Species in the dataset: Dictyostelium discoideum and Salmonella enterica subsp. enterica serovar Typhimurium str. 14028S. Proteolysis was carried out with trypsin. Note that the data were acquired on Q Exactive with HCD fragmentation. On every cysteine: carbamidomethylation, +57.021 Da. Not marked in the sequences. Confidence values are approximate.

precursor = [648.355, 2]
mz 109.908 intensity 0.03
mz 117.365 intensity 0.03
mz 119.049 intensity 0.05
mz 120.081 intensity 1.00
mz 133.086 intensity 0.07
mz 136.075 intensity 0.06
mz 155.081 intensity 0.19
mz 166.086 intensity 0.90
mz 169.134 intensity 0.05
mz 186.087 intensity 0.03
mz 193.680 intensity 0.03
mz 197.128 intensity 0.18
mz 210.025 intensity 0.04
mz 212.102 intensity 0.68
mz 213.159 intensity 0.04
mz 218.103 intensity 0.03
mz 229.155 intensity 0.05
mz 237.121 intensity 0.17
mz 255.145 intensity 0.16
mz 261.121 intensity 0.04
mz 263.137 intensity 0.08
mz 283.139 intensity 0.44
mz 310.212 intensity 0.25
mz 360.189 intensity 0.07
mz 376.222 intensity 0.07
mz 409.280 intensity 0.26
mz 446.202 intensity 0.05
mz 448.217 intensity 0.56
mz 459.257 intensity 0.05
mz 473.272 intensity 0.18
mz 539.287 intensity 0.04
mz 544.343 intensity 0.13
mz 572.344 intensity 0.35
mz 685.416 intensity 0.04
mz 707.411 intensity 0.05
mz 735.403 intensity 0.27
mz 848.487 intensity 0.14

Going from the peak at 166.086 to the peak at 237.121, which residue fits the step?
A residue mass of 71.037, that of alanine (A), matches the observed gap of 71.035.

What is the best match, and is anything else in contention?
YPVIVYIPGGAF - 0.99

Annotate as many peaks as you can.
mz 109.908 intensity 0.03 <unassigned>
mz 117.365 intensity 0.03 <unassigned>
mz 119.049 intensity 0.05 <unassigned>
mz 120.081 intensity 1.00 <imm F>
mz 133.086 intensity 0.07 <unassigned>
mz 136.075 intensity 0.06 <imm Y>
mz 155.081 intensity 0.19 <internal PG>
mz 166.086 intensity 0.90 <y(1)>
mz 169.134 intensity 0.05 <internal PV-CO>
mz 186.087 intensity 0.03 <internal GGA>
mz 193.680 intensity 0.03 <unassigned>
mz 197.128 intensity 0.18 <internal PV>
mz 210.025 intensity 0.04 <unassigned>
mz 212.102 intensity 0.68 <internal PGG>
mz 213.159 intensity 0.04 <internal VI>
mz 218.103 intensity 0.03 <unassigned>
mz 229.155 intensity 0.05 <unassigned>
mz 237.121 intensity 0.17 <y(2)>
mz 255.145 intensity 0.16 <unassigned>
mz 261.121 intensity 0.04 <b(2)>
mz 263.137 intensity 0.08 <internal VY>
mz 283.139 intensity 0.44 <internal PGGA>
mz 310.212 intensity 0.25 <internal PVI>
mz 360.189 intensity 0.07 <b(3)>
mz 376.222 intensity 0.07 <internal IVY>
mz 409.280 intensity 0.26 <internal PVIV>
mz 446.202 intensity 0.05 <unassigned>
mz 448.217 intensity 0.56 <y(5)>
mz 459.257 intensity 0.05 <unassigned>
mz 473.272 intensity 0.18 <b(4)>
mz 539.287 intensity 0.04 <unassigned>
mz 544.343 intensity 0.13 <a(5)>
mz 572.344 intensity 0.35 <b(5)>
mz 685.416 intensity 0.04 <unassigned>
mz 707.411 intensity 0.05 <a(6)>
mz 735.403 intensity 0.27 <b(6)>
mz 848.487 intensity 0.14 <b(7)>